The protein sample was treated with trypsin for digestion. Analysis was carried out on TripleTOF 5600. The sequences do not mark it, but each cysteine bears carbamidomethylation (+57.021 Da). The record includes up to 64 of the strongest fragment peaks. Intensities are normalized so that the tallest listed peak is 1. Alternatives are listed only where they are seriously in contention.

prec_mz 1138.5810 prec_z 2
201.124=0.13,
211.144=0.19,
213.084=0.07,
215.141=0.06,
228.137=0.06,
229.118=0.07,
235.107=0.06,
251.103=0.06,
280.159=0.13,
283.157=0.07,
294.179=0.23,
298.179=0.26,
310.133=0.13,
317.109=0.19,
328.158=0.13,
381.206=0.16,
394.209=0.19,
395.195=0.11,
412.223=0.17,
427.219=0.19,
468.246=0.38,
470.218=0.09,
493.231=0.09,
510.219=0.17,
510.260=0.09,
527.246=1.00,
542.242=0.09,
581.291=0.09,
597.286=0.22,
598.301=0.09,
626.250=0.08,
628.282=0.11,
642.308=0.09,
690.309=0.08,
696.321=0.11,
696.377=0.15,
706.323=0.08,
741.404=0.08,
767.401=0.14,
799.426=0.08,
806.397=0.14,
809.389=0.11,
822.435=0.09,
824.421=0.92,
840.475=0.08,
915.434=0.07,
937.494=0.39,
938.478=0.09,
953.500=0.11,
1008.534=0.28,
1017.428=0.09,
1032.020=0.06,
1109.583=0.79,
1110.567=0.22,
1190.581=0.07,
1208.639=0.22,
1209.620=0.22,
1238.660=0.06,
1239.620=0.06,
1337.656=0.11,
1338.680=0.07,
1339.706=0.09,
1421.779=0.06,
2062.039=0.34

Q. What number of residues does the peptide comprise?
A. 22 residues long.

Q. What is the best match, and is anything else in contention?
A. LTPLSNDPTEVTAIGAVESSFK
Estimated confidence: 99%

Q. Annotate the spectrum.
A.
527.25: internal-PLSND
824.42: y8
1109.58: y11
937.49: y9
468.25: y4
2062.04: y20
1008.53: y10
294.18: y2
597.29: y5
1208.64: y12
317.11: internal-SND
427.22: internal-PTEV
381.21: y3
806.40: y8-H2O
767.40: y7
215.14: b2